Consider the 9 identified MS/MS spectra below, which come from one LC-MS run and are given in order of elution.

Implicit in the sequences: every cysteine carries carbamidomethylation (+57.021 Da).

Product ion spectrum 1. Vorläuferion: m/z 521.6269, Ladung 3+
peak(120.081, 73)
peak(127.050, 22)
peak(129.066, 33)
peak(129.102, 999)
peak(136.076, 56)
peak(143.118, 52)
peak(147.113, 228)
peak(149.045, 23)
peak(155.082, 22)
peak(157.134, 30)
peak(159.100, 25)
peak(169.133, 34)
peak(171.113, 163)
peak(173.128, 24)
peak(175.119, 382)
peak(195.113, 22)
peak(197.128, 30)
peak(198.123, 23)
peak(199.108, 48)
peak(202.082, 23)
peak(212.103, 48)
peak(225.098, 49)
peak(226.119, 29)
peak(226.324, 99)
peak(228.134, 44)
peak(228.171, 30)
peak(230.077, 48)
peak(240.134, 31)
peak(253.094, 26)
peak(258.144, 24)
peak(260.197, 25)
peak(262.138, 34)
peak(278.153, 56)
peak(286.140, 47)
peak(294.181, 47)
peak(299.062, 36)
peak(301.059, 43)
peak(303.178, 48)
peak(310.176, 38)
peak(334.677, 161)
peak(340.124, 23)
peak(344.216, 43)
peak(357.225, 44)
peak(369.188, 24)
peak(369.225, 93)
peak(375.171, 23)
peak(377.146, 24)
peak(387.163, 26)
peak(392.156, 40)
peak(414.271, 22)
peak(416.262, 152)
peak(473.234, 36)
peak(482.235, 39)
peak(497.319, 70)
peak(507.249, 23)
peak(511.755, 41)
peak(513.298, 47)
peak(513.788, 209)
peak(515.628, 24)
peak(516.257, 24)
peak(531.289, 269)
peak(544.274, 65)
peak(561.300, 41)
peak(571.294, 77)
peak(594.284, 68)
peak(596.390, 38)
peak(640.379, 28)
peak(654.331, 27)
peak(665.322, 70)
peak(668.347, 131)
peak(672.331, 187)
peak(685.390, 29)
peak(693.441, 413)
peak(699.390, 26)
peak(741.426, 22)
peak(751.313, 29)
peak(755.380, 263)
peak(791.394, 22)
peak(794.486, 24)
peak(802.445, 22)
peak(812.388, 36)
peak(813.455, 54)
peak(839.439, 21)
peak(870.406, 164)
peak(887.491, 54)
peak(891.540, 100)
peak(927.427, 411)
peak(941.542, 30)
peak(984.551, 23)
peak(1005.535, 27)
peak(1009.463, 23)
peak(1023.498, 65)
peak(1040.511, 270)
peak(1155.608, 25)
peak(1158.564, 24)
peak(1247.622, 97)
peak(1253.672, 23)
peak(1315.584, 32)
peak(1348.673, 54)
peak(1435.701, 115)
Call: KGSEAAQPTPVKPPR (confident, 99%)
Precursor mass error: +0.8 ppm | Bond coverage: 9 of 14 | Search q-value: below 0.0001 | Protein match: Caveolae-associated protein 3 (Cavin3, Q9Z1H9) | Order not fixed by the main ion series: K1-A5
Interpreted peaks: y1 175.119 | y3 369.225 | b5 473.234 | y4 497.319 | prec-H2O+++ 515.628 | b6 544.274 | y5 596.390 | b7 672.331 | y6 693.441 | y7 794.486 | y8 891.540
Looks chimeric with: LGDSHDLQR, charge 2, m/z 520.76; its peaks: b2 171.113 | b3 286.140 | y2 303.178 | y3 416.262 | y4 531.289 | y5 668.347 | y6 755.380 | y7 870.406 | y8 927.427

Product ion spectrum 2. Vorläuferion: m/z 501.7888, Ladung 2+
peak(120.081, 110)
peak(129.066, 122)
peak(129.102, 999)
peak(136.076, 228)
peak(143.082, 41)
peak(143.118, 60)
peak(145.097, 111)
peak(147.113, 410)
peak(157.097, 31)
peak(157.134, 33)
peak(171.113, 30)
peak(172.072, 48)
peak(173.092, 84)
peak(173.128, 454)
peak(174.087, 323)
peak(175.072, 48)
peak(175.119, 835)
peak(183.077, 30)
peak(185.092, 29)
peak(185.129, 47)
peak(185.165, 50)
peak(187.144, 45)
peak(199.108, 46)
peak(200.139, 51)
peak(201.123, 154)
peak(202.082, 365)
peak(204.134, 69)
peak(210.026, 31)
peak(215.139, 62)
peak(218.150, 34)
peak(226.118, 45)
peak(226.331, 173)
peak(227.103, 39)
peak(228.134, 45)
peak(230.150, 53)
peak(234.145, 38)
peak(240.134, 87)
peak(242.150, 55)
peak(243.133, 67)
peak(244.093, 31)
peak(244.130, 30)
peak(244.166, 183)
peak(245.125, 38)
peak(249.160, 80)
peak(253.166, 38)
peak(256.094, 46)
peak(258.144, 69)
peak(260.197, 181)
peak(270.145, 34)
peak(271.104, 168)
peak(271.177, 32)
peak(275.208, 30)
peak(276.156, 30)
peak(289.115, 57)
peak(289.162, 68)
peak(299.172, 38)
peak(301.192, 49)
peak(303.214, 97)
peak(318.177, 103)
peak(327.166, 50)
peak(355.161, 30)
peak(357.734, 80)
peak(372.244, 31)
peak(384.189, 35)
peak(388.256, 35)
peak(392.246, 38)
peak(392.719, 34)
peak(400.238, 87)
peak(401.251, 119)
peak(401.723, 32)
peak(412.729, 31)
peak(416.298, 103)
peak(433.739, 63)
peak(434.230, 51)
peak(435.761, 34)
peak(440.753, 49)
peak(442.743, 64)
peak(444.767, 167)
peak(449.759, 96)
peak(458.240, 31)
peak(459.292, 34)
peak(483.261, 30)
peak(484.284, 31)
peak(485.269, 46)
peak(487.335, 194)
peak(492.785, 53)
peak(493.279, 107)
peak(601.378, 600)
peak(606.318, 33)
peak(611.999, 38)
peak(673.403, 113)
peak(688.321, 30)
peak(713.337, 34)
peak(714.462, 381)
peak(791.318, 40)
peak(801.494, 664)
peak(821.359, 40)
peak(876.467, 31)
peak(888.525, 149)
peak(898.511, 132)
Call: NSSLNALKR (confident, 99%)
Precursor mass error: +1.3 ppm | Bond coverage: 8 of 8 | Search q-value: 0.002 | Protein match: Sorbin and SH3 domain-containing protein 2 (Sorbs2, O35413) | Order not fixed by the main ion series: none
Interpreted peaks: int AL-CO 157.134 | int SL-CO 173.128 | a2 174.087 | int SS 175.072 | y1 175.119 | int AL 185.129 | int LN-CO 200.139 | int SL 201.123 | b2 202.082 | int LN 228.134 | b3-H2O 271.104 | b3 289.115 | int LNA 299.172 | y5++ 301.192 | y2 303.214 | y6++ 357.734 | b4-H2O 384.189 | y7-H2O++ 392.246 | y7++ 401.251 | y3 416.298 | y8-H2O++ 435.761 | y8++ 444.767 | y4 487.335 | prec-H2O++ 492.785 | prec-NH3++ 493.279 | y5 601.378 | y6 714.462 | y7 801.494 | y8 888.525

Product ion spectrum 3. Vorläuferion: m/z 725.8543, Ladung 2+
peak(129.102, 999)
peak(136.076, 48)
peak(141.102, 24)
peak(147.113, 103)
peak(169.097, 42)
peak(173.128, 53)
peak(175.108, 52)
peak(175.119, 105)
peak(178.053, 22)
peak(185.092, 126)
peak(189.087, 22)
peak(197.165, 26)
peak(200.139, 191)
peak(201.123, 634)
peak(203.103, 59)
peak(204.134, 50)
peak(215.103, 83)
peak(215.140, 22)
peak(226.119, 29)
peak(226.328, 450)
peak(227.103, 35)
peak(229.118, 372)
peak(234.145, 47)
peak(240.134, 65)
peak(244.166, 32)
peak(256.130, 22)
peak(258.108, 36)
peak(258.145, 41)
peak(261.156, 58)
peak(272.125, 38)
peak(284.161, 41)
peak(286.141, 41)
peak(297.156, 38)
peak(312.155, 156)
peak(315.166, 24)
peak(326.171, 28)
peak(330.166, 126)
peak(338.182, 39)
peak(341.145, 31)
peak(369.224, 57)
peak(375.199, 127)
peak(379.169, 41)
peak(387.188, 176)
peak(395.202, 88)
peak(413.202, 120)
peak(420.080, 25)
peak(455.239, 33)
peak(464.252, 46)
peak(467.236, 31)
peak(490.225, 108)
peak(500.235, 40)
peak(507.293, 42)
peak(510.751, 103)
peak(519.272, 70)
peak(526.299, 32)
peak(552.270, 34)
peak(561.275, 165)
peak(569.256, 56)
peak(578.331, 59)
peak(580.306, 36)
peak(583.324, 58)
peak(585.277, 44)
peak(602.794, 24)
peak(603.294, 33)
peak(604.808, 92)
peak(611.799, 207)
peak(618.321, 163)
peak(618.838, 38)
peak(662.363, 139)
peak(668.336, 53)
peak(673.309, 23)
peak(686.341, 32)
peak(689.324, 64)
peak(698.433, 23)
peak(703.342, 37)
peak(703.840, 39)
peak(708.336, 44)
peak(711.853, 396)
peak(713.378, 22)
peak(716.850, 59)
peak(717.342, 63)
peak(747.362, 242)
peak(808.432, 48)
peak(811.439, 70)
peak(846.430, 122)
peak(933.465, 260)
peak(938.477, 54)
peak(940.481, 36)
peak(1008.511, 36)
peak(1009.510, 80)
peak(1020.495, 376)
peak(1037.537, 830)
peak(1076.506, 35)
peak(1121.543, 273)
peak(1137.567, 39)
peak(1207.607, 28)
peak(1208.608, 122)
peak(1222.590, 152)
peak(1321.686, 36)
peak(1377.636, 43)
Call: DLTTSSVEKDNGGK (confident, 99%)
Precursor mass error: -0.5 ppm | Bond coverage: 13 of 13 | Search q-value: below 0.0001 | Protein match: Microtubule-associated protein 1B (Map1b, P15205) | Order not fixed by the main ion series: none
Interpreted peaks: y1-H2O 129.102 | y1 147.113 | int TT-CO 175.108 | int TT-H2O 185.092 | int TS 189.087 | a2 201.123 | int TT 203.103 | y2 204.134 | int LT 215.140 | b2 229.118 | int EK-H2O 240.134 | int EK 258.145 | y3 261.156 | b3-H2O 312.155 | b3 330.166 | y4 375.199 | b4-H2O 413.202 | y9++ 467.236 | y5 490.225 | b5-H2O 500.235 | y10++ 510.751 | y11-H2O++ 552.270 | y11++ 561.275 | y12-H2O++ 602.794 | y12-H2O++ 13C 603.294 | y12++ 611.799 | y6 618.321 | y13++ 668.336 | b7-H2O 686.341 | prec-H2O++ 716.850 | prec-NH3++ 717.342 | y7 747.362 | y8 846.430 | y9 933.465 | y10 1020.495 | b10 1076.506 | y11 1121.543 | y12 1222.590

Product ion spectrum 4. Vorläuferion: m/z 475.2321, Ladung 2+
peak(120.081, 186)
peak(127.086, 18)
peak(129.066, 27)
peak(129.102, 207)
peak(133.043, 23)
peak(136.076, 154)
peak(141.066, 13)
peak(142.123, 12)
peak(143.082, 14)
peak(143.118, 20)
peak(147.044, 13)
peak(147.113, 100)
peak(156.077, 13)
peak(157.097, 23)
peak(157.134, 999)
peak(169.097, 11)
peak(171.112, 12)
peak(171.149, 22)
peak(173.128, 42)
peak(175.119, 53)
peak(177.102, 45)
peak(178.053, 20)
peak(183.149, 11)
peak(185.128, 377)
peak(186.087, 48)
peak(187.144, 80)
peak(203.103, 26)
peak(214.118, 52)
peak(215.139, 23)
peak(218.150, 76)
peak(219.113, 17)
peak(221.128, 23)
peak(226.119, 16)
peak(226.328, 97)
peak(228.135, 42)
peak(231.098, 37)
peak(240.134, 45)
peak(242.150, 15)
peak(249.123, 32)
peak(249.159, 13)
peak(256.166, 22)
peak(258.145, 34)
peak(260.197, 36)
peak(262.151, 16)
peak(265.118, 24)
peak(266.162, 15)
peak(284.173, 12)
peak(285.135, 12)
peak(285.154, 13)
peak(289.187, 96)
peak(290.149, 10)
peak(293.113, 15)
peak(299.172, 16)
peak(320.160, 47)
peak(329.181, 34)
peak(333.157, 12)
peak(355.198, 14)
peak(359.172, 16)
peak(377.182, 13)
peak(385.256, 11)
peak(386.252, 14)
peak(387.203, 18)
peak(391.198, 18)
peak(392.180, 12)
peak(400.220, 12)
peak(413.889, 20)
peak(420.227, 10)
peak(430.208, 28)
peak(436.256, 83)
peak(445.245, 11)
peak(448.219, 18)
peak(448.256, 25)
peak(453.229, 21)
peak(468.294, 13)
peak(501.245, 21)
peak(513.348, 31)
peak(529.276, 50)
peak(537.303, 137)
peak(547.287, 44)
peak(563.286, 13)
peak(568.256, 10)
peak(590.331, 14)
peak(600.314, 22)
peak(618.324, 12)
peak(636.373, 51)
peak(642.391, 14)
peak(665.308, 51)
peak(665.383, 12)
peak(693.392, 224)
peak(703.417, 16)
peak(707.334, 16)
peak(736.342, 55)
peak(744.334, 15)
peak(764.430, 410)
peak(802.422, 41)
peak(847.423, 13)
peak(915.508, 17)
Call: NVAPDMFR (fairly confident, 90%)
Precursor mass error: +1.0 ppm | Bond coverage: 5 of 7 | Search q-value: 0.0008 | Protein match: Peptidylglycine alpha-amidating monooxygenase (Pam, P14925) | Order not fixed by the main ion series: N1-V2, M6-F7
Interpreted peaks: imm(F) 120.081 | y1 175.119 | b2 214.118 | b3 285.154 | y5++ 333.157 | y3 453.229 | y4 568.256 | y5 665.308 | y6 736.342
Looks chimeric with: ALAGVTFAAK, charge 2, m/z 474.78; its peaks: y1 147.113 | b2 185.128 | y2 218.150 | b3 256.166 | y3 289.187 | y4 436.256 | y5 537.303 | y6 636.373 | y7 693.392 | y8 764.430

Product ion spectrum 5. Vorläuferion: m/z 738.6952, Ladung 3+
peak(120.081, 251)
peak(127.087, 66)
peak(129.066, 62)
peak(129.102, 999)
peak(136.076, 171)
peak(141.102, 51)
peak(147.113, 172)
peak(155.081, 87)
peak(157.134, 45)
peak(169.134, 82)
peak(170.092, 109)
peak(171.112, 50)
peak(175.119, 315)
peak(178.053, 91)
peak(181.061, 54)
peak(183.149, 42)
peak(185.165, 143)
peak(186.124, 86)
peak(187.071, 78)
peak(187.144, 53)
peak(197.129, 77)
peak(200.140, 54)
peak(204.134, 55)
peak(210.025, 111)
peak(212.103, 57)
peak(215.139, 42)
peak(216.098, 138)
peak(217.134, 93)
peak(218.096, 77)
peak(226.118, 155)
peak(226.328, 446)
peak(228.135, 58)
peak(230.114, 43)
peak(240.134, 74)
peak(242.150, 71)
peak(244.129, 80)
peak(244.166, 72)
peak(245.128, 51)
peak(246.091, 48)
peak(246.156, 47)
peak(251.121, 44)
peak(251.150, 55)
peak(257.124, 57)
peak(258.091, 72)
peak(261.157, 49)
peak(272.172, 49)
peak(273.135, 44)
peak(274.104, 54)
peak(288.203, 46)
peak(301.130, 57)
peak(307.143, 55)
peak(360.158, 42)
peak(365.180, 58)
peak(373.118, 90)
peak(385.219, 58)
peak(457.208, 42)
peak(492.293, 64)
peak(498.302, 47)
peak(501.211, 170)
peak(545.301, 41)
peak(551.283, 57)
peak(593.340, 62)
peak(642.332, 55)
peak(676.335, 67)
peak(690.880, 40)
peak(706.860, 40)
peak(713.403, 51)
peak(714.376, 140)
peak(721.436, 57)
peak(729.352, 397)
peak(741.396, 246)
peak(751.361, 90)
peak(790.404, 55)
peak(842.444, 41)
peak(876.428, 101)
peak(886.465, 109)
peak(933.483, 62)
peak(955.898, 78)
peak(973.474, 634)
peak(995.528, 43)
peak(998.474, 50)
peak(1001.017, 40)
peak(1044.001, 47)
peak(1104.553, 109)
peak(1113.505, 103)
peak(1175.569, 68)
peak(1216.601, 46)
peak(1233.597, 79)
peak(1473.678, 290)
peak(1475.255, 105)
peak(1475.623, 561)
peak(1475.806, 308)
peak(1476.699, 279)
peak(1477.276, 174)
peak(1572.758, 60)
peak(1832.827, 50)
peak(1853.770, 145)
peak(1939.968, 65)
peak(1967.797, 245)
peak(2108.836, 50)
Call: KGPVMEVPCDKPFPEEQAR (confident, 99%)
Precursor mass error: +1.3 ppm | Bond coverage: 11 of 18 | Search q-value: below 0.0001 | Protein match: Calcium/calmodulin-dependent protein kinase kinase 1 (Camkk1, P97756) | Order not fixed by the main ion series: K1-G2, P3-V4, M5-E6, P8-C9, P14-Q17
Interpreted peaks: imm(F) 120.081 | y1 175.119 | b2 186.124 | y2 246.156 | int VME 360.158 | y6++ 365.180 | int PCD 373.118 | int PVME 457.208 | int PCDK 501.211 | y9++ 551.283 | b6 642.332 | a7 713.403 | y6 729.352 | b7 741.396 | y7 876.428 | y8 973.474 | b9 998.474 | b10 1113.505 | y10 1216.601 | y12 1473.678 | y13 1572.758 | y15 1832.827

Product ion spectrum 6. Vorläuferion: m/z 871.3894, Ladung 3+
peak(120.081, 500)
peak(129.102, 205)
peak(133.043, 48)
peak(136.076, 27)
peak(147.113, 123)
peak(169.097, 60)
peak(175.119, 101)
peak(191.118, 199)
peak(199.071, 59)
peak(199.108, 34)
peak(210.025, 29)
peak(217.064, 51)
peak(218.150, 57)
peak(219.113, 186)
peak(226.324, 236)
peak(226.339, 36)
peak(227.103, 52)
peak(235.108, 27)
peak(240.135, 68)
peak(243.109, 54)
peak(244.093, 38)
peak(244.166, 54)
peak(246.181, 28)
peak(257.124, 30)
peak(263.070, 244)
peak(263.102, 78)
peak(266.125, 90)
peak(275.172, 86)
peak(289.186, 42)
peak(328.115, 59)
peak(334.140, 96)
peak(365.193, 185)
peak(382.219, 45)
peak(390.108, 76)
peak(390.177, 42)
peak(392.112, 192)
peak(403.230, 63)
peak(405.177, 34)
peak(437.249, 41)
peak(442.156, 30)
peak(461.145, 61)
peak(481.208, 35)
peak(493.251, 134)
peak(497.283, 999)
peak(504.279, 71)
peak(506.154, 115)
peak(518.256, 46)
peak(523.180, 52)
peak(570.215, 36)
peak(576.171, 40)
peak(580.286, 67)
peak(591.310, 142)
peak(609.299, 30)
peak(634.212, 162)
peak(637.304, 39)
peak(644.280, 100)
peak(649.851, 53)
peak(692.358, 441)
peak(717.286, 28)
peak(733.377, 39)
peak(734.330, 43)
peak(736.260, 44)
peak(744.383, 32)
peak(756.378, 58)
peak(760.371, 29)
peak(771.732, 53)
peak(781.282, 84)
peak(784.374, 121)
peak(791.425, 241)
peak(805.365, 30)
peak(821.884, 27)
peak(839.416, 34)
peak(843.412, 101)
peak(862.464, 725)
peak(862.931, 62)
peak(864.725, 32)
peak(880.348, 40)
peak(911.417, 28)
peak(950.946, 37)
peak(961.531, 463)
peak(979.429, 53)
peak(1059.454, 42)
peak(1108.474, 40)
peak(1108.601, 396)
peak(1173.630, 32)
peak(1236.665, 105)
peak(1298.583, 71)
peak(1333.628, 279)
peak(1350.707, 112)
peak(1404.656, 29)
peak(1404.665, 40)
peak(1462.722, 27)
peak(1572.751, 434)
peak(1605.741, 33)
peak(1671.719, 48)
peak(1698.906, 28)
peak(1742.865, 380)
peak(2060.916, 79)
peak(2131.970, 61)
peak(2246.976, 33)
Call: FAFDACNDVPAAPKESSASEGADQK (confident, 99%)
Precursor mass error: -1.3 ppm | Bond coverage: 15 of 24 | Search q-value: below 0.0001 | Order not fixed by the main ion series: F1-A2, N7-V9, P10-A11, P13-K14, S19-E20, G21-D23
Interpreted peaks: imm(F) 120.081 | y1-H2O 129.102 | imm(C(cam)) 133.043 | y1 147.113 | a2 191.118 | b2 219.113 | int PAA 240.135 | int GAD 244.093 | y2 275.172 | int AFD 334.140 | int CND 390.108 | int AFDA 405.177 | int DACN 461.145 | b4 481.208 | y5 518.256 | y7 734.330 | y8 805.365 | y19++ 950.946 | y10 979.429 | y11 1108.474 | y13 1333.628 | y14 1404.656 | y16 1572.751 | y20 2060.916 | y21 2131.970 | y22 2246.976

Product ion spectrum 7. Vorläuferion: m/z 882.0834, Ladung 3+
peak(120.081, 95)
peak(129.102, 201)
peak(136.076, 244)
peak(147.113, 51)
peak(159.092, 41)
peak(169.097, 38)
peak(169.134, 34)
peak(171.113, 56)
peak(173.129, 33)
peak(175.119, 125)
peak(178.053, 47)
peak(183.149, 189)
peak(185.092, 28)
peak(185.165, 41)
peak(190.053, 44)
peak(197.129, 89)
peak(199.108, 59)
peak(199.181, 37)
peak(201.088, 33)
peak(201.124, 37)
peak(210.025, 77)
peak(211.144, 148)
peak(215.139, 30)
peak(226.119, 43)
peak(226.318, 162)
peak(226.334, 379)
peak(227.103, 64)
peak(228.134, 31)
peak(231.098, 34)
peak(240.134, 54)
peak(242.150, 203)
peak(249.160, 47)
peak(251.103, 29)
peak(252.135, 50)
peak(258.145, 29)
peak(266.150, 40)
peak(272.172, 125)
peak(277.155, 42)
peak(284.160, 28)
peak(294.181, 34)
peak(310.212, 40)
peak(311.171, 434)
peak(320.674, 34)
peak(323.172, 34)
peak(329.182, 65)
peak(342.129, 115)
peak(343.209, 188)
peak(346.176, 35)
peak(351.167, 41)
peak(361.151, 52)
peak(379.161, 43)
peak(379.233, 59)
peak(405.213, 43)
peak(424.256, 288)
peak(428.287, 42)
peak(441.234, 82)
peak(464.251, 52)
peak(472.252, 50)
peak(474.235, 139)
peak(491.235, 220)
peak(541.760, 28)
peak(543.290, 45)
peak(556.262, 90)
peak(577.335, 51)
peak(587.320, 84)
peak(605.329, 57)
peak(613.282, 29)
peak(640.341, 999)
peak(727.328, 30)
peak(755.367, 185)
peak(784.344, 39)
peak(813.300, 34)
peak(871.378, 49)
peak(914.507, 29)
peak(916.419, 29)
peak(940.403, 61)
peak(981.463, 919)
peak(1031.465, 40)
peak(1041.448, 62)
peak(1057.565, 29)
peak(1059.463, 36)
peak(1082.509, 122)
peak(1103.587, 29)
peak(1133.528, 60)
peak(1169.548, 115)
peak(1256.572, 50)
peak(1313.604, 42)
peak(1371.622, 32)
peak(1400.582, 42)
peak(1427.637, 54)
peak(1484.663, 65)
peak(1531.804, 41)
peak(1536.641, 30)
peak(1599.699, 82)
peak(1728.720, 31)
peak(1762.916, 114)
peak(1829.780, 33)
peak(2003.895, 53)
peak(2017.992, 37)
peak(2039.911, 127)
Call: GAIYSIPITEDGGGGSSTPEDPAEAPR (confident, 99%)
Precursor mass error: -0.6 ppm | Bond coverage: 20 of 26 | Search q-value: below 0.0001 | Protein match: Brevican core protein (Bcan, P55068) | Order not fixed by the main ion series: G1-I3, S5-I6, P7-I8, P19-E20
Interpreted peaks: imm(Y) 136.076 | int PA 169.097 | int TP-CO 171.113 | int SI-CO 173.129 | y1 175.119 | int IP-CO 183.149 | int IT-H2O 197.129 | int TP 199.108 | int AE 201.088 | int SI 201.124 | int IP 211.144 | int IT 215.139 | int PE 227.103 | int TE 231.098 | b3 242.150 | int IY-CO 249.160 | int YS 251.103 | y2 272.172 | int IY 277.155 | y6++ 320.674 | int PED 342.129 | y3 343.209 | b4 405.213 | int PITE 441.234 | y4 472.252 | b5-H2O 474.235 | y9++ 491.235 | y10++ 541.760 | y5 543.290 | int PITED 556.262 | a6 577.335 | b6-H2O 587.320 | b6 605.329 | int PITEDG 613.282 | y6 640.341 | y7 755.367 | y9 981.463 | y10 1082.509 | y11 1169.548 | y12 1256.572 | y13 1313.604 | y15 1427.637 | y16 1484.663 | y17 1599.699 | y18 1728.720 | y19 1829.780 | y21 2039.911

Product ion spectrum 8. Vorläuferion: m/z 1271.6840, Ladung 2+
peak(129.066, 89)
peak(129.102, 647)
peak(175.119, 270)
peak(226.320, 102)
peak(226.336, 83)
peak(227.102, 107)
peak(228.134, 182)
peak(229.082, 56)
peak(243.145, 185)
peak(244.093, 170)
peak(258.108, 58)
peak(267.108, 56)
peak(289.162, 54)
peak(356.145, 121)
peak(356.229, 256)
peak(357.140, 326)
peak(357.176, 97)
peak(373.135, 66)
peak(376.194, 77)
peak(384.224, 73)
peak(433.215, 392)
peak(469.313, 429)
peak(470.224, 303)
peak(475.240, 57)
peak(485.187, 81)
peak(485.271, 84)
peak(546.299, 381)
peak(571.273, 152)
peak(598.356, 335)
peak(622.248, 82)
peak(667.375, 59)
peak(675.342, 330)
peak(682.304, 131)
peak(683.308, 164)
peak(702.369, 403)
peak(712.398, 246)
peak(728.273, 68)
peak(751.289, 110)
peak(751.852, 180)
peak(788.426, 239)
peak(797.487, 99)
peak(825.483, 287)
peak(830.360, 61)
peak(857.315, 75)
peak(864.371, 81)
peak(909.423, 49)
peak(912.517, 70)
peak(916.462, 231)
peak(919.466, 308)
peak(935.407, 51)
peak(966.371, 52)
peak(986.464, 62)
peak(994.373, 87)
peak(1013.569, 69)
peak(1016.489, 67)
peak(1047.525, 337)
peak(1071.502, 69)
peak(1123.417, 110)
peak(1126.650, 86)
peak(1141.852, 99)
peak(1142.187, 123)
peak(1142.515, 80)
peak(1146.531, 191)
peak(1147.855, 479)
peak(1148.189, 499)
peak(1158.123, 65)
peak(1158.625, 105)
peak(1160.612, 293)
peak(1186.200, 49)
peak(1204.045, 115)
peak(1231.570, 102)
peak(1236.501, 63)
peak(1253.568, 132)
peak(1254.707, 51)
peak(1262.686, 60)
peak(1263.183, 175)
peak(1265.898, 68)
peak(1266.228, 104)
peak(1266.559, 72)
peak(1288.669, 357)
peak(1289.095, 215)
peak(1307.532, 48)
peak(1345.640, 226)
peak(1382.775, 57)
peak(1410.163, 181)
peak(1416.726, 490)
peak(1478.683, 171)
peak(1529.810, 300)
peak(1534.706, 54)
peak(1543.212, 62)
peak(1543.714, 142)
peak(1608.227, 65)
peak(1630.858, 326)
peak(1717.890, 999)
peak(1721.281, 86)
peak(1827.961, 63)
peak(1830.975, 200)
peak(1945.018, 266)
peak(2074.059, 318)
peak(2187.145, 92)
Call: INKIENISTLQQLQMLELGSNR (confident, 99%)
Precursor mass error: -2.0 ppm | Bond coverage: 20 of 21 | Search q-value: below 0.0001 | Order not fixed by the main ion series: I1-N2
Interpreted peaks: y1 175.119 | b2 228.134 | int NK 243.145 | int EN 244.093 | y2 289.162 | b3 356.229 | int IEN 357.176 | y3 376.194 | y4 433.215 | b4 469.313 | int NKIE 485.271 | y5 546.299 | b5 598.356 | y6 675.342 | b6 712.398 | y7 788.426 | a7 797.487 | b7 825.483 | b8 912.517 | y8 919.466 | b9 1013.569 | y9 1047.525 | b10 1126.650 | y20++ 1158.123 | y20++ 13C 1158.625 | y10 1160.612 | b11 1254.707 | prec-H2O++ 1262.686 | prec-NH3++ 1263.183 | y11 1288.669 | b12 1382.775 | y12 1416.726 | y13 1529.810 | y14 1630.858 | y15 1717.890 | y16 1830.975 | y17 1945.018 | y18 2074.059 | y19 2187.145

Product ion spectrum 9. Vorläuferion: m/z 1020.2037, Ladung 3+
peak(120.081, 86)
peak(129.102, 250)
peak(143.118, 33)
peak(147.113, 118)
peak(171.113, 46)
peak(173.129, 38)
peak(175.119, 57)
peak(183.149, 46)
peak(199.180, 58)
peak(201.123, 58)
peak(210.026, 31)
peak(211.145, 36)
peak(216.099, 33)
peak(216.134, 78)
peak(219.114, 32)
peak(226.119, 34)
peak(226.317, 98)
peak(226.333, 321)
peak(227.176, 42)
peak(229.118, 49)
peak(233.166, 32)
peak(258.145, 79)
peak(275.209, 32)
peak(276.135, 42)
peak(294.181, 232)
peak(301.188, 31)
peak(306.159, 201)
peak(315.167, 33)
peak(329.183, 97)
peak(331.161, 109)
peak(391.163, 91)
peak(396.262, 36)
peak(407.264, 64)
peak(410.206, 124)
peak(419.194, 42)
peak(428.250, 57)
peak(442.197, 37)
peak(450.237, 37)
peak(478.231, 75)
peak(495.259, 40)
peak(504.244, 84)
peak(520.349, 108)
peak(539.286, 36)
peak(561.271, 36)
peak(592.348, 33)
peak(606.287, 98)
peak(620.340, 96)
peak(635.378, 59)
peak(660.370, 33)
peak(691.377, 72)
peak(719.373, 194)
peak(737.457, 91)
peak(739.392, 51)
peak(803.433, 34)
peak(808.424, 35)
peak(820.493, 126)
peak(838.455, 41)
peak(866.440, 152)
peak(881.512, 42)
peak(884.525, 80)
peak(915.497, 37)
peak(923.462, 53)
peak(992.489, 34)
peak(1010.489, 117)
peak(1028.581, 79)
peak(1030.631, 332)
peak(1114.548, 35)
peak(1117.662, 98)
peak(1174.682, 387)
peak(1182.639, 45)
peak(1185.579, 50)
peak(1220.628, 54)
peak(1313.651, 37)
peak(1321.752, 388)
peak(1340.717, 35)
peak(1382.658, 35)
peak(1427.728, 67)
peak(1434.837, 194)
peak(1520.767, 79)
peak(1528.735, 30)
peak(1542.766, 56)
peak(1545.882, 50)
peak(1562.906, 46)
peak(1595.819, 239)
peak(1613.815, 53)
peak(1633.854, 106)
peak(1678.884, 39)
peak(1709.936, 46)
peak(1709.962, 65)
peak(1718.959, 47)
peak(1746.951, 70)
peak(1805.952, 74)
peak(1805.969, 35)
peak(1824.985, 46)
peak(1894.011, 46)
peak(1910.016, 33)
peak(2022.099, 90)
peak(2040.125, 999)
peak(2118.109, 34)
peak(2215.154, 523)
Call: SLGAVESSLPPSQPLPAGTSPIHTSLLDMR (fairly confident, 90%)
Precursor mass error: +2.9 ppm | Bond coverage: 12 of 29 | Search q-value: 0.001 | Order not fixed by the main ion series: S1-L2, E6-L9, P11-Q13, P14-L15, P16-A17, G18-S20, P21-D28
Interpreted peaks: a2 173.129 | y1 175.119 | b2 201.123 | b3 258.145 | a4 301.188 | y2 306.159 | b4 329.183 | b5 428.250 | b6-H2O 539.286 | y10 1182.639 | y13 1427.728 | y15 1595.819 | y17 1805.952 | y20 2118.109 | y21 2215.154
Looks chimeric with: SKDFQLFGSPLGKDLLFK, charge 2, m/z 1020.57; its peaks: y1 147.113 | b2 216.134 | y2 294.181 | b3 331.161 | y3 407.264 | b4 478.231 | y4 520.349 | b5 606.287 | y5 635.378 | b6 719.373 | y7 820.493 | b7 866.440 | b8 923.462 | b9 1010.489 | y9 1030.631 | y10 1117.662 | y11 1174.682 | b11 1220.628 | y12 1321.752 | y13 1434.837 | b14 1520.767 | b15 1633.854 | y15 1709.962 | b16 1746.951 | y16 1824.985 | b17 1894.011

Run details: The specimen is from Rattus norvegicus. Sample details: strain: Brown Norway; material: visual cortex. The proteins underwent trypsin digestion. What were the spectra measured on? Orbitrap Exploris 480.